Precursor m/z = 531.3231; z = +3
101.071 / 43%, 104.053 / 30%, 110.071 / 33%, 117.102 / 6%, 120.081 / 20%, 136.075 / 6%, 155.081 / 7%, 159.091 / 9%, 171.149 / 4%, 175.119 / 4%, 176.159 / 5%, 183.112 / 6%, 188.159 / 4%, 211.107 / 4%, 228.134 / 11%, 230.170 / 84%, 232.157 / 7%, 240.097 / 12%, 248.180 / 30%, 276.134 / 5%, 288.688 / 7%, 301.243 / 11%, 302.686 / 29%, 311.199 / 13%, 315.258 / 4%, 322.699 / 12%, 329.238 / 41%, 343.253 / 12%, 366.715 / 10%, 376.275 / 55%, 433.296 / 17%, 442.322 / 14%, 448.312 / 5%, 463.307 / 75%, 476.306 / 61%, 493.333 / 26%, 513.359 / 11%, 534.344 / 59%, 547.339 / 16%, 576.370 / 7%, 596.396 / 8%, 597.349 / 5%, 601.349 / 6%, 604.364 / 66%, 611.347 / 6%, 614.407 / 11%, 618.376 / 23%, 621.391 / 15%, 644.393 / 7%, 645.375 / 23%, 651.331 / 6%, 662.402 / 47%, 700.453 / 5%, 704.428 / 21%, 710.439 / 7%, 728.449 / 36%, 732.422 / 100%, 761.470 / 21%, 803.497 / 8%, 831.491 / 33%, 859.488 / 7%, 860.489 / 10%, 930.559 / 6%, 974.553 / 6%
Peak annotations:
* 376.275 = y1 +K(tmt)
* 463.307 = y2 +S
* 232.157 = y2++
* 534.344 = y3 +A
* 662.402 = y4 +Q
* 761.470 = y5 +V
* 329.238 = b1 +(tmt)-V
* 476.306 = b2 +F
* 604.364 = b3 +Q
* 732.422 = b4 +Q
* 831.491 = b5 +V
* 930.559 = b6 +V
* 644.393 = y4-H2O
* 645.375 = y4-NH3
* 322.699 = y4-H2O++
* 301.243 = a1
* 448.312 = a2
* 576.370 = a3
* 704.428 = a4
* 803.497 = a5
* 228.134 = int(QV)
* 276.134 = int(FQ)
* 101.071 = imm(Q)
* 120.081 = imm(F)
* 230.170 = tag ion
Peptide call: (tmt)-VFQQVVQASK(tmt)
Assignment confidence: high
Next best: -
Precursor mass error: -1.5 ppm
Intensity explained: 64%
Bonds covered: 9 of 9
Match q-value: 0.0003
Protein: Plasminogen activator inhibitor 1 (Serpine1, P22777)
Protein positions: 42-51

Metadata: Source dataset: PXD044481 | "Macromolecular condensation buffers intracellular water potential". Sample source (organism): Mus musculus. Sample conditions: material: primary lung fibroblasts; tmt channels: control, hypoosmotic, hyperosmotic, low temperature, high temperature (duplicates) mixed in one run. The enzyme used for digestion was trypsin. Note that the data were acquired on Q Exactive with HCD fragmentation.